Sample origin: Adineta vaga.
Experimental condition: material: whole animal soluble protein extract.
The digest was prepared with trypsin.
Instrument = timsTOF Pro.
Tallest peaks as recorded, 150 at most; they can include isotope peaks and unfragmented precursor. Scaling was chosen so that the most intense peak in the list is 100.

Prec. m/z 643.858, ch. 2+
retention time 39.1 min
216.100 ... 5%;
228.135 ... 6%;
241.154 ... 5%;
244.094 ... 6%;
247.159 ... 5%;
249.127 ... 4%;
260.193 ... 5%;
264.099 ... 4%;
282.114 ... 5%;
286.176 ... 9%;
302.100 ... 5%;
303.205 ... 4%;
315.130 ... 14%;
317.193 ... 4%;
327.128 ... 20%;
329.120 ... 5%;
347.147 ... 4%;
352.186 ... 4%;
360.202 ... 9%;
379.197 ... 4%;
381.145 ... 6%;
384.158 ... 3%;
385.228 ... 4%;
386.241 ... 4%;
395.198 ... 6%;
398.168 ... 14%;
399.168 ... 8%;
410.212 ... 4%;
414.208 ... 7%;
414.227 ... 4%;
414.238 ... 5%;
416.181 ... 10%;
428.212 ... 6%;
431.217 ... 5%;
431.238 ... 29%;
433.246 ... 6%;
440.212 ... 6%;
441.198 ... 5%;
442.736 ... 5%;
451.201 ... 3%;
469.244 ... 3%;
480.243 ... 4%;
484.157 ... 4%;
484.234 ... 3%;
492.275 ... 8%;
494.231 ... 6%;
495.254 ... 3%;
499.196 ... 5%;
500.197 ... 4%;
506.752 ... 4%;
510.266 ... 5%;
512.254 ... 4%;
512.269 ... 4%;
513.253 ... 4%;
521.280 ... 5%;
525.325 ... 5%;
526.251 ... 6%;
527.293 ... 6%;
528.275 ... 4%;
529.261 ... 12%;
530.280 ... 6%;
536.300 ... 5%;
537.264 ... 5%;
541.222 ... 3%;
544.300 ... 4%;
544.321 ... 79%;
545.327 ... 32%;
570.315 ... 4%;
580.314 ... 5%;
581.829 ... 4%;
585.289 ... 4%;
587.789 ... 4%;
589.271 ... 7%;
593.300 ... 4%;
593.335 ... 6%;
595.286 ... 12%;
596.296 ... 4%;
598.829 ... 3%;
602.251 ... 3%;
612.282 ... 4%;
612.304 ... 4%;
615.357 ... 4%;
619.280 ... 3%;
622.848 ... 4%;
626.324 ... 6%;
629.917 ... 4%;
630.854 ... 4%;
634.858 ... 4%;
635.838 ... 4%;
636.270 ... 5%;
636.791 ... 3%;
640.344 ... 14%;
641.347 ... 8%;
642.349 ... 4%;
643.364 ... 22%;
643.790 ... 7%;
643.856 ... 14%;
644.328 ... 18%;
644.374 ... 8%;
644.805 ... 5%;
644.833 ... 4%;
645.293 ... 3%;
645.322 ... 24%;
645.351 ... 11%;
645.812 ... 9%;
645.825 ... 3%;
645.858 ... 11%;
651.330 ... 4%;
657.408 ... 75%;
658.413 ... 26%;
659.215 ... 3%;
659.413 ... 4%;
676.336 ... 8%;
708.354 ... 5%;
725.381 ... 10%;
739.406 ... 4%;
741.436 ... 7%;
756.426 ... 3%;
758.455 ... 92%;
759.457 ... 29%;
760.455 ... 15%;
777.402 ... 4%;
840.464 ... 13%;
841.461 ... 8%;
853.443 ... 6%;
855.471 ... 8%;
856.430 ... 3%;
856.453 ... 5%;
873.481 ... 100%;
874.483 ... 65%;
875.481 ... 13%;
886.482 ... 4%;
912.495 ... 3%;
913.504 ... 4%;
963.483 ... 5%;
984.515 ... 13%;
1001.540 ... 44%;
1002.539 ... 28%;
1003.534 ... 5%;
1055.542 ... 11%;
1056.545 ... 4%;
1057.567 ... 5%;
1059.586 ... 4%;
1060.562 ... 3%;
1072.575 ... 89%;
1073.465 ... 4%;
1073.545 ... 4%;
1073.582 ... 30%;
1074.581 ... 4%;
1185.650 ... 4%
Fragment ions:
ion	m/z
y8	873.481
y7	758.455
y10	1072.575
y5	544.321
y6	657.408
y8 M+1	874.483
y9	1001.540
y5 M+1	545.327
y10 M+1	1073.582
y4	431.238
y7 M+1	759.457
y9 M+1	1002.539
y6 M+1	658.413
y7 M+2	760.455
int. AQD	315.130
precursor^2	643.856
y8 M+2	875.481
y9-NH3	984.515
b5	529.261
y10-NH3	1055.542
int. AQDT	416.181
b7-H2O	725.381
b3	286.176
y3	360.202
y8-H2O	855.471
y9-H2O^2	492.275
y4-NH3	414.208
y7-NH3	741.436
int. LAQD	428.212
y5-NH3	527.293
int. QD	244.094
y11^2	593.335
int. QD-CO	216.100
y8-NH3	856.453
y9 M+2	1003.534
b4	414.238
b6-H2O	612.304
y10-NH3^2	528.275
y6 M+2	659.413
y10 M+2	1074.581
y11	1185.650
precursor-H2O^2	634.858
a4	386.241
y10-NH3 M+1	1056.545
Hits:
1. TLAQDTIIANAR - confident
Calculated mass: 1285.6990 Da; Matched intensity: 61%; Bonds covered: 9 of 11